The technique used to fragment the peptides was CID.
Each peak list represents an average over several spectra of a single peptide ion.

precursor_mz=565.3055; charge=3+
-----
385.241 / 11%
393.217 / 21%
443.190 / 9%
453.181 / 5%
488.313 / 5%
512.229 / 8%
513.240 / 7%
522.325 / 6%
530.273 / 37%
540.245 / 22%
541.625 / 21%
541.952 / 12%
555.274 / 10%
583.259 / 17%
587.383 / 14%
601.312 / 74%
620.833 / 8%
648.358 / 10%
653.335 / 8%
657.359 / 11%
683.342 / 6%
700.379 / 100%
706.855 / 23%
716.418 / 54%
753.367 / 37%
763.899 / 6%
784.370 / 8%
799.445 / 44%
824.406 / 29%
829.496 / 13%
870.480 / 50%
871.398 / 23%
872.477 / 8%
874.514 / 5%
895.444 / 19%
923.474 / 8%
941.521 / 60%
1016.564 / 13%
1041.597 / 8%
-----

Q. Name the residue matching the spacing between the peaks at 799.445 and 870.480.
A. The peaks are 71.035 apart, matching alanine (A) with residue mass 71.037.

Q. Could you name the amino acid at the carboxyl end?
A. The residue is arginine (R).

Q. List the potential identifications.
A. APLGDEAVAAVVAHAFR
Confidence in the match: high
Alternative assignments: -

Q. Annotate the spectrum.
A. 393.22 = y3, 512.23 = int. PLGDE, 513.24 = y4-17, 530.27 = y4, 541.63 = y16(3+), 541.95 = y16(3+) iso1, 555.27 = a6, 583.26 = b6, 601.31 = y5, 620.83 = y12(2+), 683.34 = y6-17, 700.38 = y6, 706.86 = y14(2+), 753.37 = b8, 799.45 = y7, 824.41 = b9, 870.48 = y8, 895.44 = b10, 941.52 = y9